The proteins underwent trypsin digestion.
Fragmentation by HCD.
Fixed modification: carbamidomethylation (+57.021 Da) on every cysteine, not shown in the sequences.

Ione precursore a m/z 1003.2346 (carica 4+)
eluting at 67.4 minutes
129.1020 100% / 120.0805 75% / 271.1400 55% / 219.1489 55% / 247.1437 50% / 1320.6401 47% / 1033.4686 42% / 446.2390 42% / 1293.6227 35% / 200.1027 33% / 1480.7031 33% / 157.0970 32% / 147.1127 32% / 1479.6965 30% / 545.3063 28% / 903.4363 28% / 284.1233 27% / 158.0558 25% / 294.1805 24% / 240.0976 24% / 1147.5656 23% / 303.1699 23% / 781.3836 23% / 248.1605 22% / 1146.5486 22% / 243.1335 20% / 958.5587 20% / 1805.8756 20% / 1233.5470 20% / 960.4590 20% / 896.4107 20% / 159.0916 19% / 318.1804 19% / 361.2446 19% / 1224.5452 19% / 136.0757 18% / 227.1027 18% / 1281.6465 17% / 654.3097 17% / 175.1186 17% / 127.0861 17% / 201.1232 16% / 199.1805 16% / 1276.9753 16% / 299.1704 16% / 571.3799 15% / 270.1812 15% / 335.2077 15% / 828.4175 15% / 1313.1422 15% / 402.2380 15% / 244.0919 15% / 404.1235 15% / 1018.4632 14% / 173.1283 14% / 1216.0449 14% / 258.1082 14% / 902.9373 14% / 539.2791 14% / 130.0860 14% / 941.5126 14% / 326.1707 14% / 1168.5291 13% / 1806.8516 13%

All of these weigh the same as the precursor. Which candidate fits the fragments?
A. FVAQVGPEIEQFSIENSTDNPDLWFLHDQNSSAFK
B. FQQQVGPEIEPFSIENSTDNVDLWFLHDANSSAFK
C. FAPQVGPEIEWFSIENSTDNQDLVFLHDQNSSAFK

A
Matched fragment ions of the b and y series: 17 for A, 3 for B and 8 for C.

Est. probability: 0.99
Interpreted peaks:
* 120.0805 = Imm-F
* 129.1020 = y1-H2O+
* 130.0860 = y1-NH3+
* 147.1127 = y1+
* 159.0916 = Imm-W
* 219.1489 = a2+
* 247.1437 = b2+
* 284.1233 = int GPE
* 294.1805 = y2+
* 299.1704 = int VAQ
* 318.1804 = b3+
* 326.1707 = int PDL
* 446.2390 = b4+
* 539.2791 = y5+
* 545.3063 = b5+
* 781.3836 = y7+
* 828.4175 = b8+
* 896.4107 = y8+
* 902.9373 = y15++
* 903.4363 = y15++ isotope
* 941.5126 = b9+
* 1033.4686 = y9+
* 1146.5486 = y10+
* 1168.5291 = y20++
* 1224.5452 = y21-NH3++
* 1293.6227 = y11+
* 1479.6965 = y12+
* 1480.7031 = y12+ isotope